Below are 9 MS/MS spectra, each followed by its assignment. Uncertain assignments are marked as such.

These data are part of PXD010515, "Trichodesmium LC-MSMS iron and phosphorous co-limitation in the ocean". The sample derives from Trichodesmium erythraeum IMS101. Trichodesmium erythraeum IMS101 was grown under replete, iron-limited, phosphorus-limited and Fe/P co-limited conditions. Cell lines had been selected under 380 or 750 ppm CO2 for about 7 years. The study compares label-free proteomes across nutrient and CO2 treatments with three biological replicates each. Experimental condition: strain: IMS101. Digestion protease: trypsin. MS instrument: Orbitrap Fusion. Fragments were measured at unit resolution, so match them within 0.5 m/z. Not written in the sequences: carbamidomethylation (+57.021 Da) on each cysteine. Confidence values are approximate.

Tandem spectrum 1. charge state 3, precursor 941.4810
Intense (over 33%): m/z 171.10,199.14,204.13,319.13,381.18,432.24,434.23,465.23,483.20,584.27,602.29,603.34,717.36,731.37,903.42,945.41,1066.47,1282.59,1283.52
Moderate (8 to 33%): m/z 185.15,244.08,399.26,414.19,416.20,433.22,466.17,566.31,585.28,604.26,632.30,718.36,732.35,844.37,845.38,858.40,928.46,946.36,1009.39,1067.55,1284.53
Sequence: VVVTGM[Oxidation]GAITPIGNTLSEYWDGLLN[Deamidated]GK (confidence 99%)
Elemental formula: C126H200N30O41S | Calculated monoisotopic mass: 2821.4208 Da
Fragment ions:
m/z 171.10: a2
m/z 199.14: b2
m/z 204.13: y2
m/z 319.13: y3
m/z 381.18: b4-H2O
m/z 399.26: b4
m/z 414.19: y4-H2O
m/z 432.24: y4
m/z 433.22: y4 M+1
m/z 584.27: y6-H2O
m/z 602.29: y6
m/z 632.30: a7
m/z 717.36: y7
m/z 718.36: y7 M+1
m/z 731.37: b8
m/z 732.35: b8 M+1
m/z 844.37: b9
m/z 903.42: y8
m/z 928.46: b10-NH3
m/z 945.41: b10
m/z 1066.47: y9
m/z 1067.55: y9 M+1
m/z 1282.59: y11

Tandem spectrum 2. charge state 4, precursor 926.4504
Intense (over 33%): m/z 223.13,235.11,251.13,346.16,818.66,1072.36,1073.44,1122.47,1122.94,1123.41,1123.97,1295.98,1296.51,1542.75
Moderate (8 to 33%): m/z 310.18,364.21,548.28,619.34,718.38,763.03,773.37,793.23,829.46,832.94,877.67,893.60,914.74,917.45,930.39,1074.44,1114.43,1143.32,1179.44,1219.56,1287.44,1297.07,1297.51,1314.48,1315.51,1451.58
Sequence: HLILAAVETYPHLPIAMHQDHGNAPSTCYSAMR selected as M+1 (confidence 90%)
Elemental formula: C162H249N47O47S3 | Calculated monoisotopic mass: 3700.7701 Da
Fragment ions:
m/z 223.13: a2
m/z 251.13: b2
m/z 310.18: b6 2+
m/z 346.16: b3-H2O
m/z 364.21: b3
m/z 548.28: b5
m/z 619.34: b6
m/z 718.38: b7
m/z 829.46: b8-H2O
m/z 877.67: b24 3+
m/z 930.39: b9-H2O
m/z 1072.36: y9
m/z 1073.44: y9 M+1
m/z 1122.94: y20 2+
m/z 1143.32: y10
m/z 1179.44: y21 2+
m/z 1287.44: y23-H2O 2+ or y23-NH3 2+
m/z 1296.51: y23 2+
m/z 1314.48: y12
m/z 1315.51: b24 2+
m/z 1451.58: y13

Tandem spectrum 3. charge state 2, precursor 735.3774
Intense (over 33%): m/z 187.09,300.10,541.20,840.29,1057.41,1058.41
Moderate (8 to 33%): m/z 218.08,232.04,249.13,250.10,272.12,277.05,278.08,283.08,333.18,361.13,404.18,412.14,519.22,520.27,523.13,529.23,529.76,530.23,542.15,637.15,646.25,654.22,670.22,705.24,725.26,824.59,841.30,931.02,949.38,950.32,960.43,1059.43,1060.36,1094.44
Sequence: GEIIPGQEEIAN[Deamidated]AK (confidence 98%)
Elemental formula: C63H104N16O24 | Calculated monoisotopic mass: 1468.7409 Da
Fragment ions:
m/z 187.09: b2
m/z 218.08: y2
m/z 272.12: a3
m/z 300.10: b3
m/z 333.18: y3
m/z 404.18: y4
m/z 529.23: y10 2+
m/z 646.25: y6
m/z 960.43: y9
m/z 1057.41: y10
m/z 1058.41: y10 M+1

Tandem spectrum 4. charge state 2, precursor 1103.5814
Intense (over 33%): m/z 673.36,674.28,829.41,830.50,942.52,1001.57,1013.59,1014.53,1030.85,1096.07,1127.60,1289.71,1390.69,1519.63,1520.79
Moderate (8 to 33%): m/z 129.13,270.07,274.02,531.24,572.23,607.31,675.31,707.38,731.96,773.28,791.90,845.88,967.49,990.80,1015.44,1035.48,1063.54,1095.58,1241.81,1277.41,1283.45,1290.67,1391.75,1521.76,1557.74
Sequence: CLN[Deamidated]GLKETYIALGVPATSAAR (confidence 35%); or something else (confidence 65%)
Fragment ions:
m/z 274.02: b2
m/z 531.24: a5
m/z 673.36: y7
m/z 674.28: y7 M+1
m/z 829.41: y9
m/z 830.50: y9 M+1
m/z 942.52: y10
m/z 967.49: y19 2+
m/z 1013.59: y11
m/z 1014.53: y11 M+1
m/z 1063.54: b9-NH3
m/z 1289.71: y13
m/z 1290.67: y13 M+1
m/z 1390.69: y14
m/z 1391.75: y14 M+1
m/z 1519.63: y15

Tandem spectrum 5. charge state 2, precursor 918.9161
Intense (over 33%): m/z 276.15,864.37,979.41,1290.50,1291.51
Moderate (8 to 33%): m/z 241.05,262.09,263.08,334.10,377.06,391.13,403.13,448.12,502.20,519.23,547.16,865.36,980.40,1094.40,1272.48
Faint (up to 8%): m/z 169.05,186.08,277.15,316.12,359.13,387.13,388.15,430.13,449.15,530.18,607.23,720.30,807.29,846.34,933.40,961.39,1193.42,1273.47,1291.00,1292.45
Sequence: ADFNVPVDN[Deamidated]GSITDDTR (confidence 98%)
Elemental formula: C76H117N21O32 | Calculated monoisotopic mass: 1835.8174 Da
Fragment ions:
m/z 169.05: b2-H2O
m/z 276.15: y2
m/z 316.12: b3-H2O
m/z 334.10: b3
m/z 391.13: y3
m/z 430.13: b4-H2O
m/z 448.12: b4
m/z 449.15: b4 M+1
m/z 519.23: a5
m/z 530.18: b5-NH3
m/z 547.16: b5
m/z 607.23: y5
m/z 720.30: y6
m/z 807.29: y7
m/z 846.34: y8-H2O
m/z 864.37: y8
m/z 865.36: y8 M+1
m/z 961.39: y9-H2O
m/z 979.41: y9
m/z 980.40: y9 M+1
m/z 1094.40: y10
m/z 1193.42: y11
m/z 1272.48: y12-H2O
m/z 1290.50: y12

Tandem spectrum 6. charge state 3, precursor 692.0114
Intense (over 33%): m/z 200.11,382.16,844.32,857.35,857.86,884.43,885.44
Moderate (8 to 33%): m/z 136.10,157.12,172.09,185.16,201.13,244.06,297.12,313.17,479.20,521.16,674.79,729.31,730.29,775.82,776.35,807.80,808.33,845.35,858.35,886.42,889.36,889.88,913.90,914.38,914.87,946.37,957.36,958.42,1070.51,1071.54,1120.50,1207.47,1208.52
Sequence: DAGLTPAQISYIN[Deamidated]AHGTSTR (confidence 85%); or something else (confidence 15%)
Elemental formula: C88H140N26O32 | Calculated monoisotopic mass: 2073.0127 Da
Fragment ions:
m/z 136.10: imm Y
m/z 157.12: y1-H2O
m/z 244.06: b3
m/z 479.20: y9 2+
m/z 521.16: y5
m/z 729.31: y7
m/z 730.29: y7 M+1
m/z 844.32: y8
m/z 845.35: y8 M+1
m/z 957.36: y9
m/z 1120.50: y10
m/z 1207.47: y11

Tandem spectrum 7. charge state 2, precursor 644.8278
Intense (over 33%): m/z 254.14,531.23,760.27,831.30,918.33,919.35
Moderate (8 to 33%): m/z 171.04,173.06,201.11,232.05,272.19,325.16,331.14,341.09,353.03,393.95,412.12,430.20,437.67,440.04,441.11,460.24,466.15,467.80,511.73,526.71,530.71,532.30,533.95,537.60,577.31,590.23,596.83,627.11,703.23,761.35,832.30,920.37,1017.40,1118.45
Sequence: VATVSAGGDAEVGR (confidence 99%)
Elemental formula: C52H89N17O21 | Calculated monoisotopic mass: 1287.6419 Da
Fragment ions:
m/z 171.04: b2
m/z 232.05: y2
m/z 254.14: b3-H2O
m/z 272.19: b3
m/z 331.14: y3
m/z 430.20: a5
m/z 460.24: y4
m/z 531.23: y5
m/z 532.30: y5 M+1
m/z 703.23: y7
m/z 760.27: y8
m/z 761.35: y8 M+1
m/z 831.30: y9
m/z 832.30: y9 M+1
m/z 918.33: y10
m/z 919.35: y10 M+1
m/z 1017.40: y11
m/z 1118.45: y12

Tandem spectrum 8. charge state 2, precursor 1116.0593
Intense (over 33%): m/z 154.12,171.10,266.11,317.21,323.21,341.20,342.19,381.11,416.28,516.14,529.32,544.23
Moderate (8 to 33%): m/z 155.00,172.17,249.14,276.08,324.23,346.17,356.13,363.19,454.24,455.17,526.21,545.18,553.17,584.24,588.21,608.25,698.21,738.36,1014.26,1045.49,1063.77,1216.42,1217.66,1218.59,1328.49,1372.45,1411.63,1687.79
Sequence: HQDYPGSNN[Deamidated]GSGLFQVLVGLK (confidence 90%); or HQDYPGSN[Deamidated]NGSGLFQVLVGLK (confidence 5%)
Too few site-determining ions to place the modification firmly.
Elemental formula: C99H151N27O32 | Calculated monoisotopic mass: 2230.1018 Da
Fragment ions for the leading candidate:
m/z 249.14: b2-NH3
m/z 266.11: b2
m/z 317.21: y3
m/z 363.19: b3-H2O
m/z 381.11: b3
m/z 416.28: y4
m/z 516.14: a4
m/z 526.21: b4-H2O
m/z 529.32: y5
m/z 544.23: b4
m/z 545.18: b4 M+1
m/z 608.25: b12 2+
m/z 698.21: b6
m/z 738.36: y7-H2O or b14 2+
m/z 1014.26: b9
m/z 1217.66: y12
m/z 1218.59: y12 M+1
m/z 1328.49: b13
m/z 1687.79: y17

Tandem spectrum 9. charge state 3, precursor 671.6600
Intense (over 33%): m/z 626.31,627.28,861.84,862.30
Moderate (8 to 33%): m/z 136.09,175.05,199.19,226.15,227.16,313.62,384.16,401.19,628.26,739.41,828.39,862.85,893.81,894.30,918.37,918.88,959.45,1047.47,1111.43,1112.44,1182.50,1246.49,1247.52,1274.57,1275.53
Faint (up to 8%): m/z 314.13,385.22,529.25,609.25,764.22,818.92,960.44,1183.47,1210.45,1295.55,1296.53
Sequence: ILSLM[Oxidation]DEVDGYIPQPER with a sodium ion in place of a proton (+21.982 Da); the site is not settled (confidence 90%)
Fragment ions:
m/z 136.09: imm Y
m/z 175.05: y1
m/z 199.19: a2
m/z 227.16: b2
m/z 313.62: y5 2+
m/z 314.13: b3
m/z 384.16: y3-NH3
m/z 401.19: y3
m/z 529.25: y4
m/z 609.25: y5-NH3
m/z 626.31: y5
m/z 627.28: y5 M+1
m/z 739.41: y6
m/z 894.30: y15 2+
m/z 959.45: y8
m/z 960.44: y8 M+1
m/z 1111.43: b10
m/z 1274.57: b11
m/z 1275.53: b11 M+1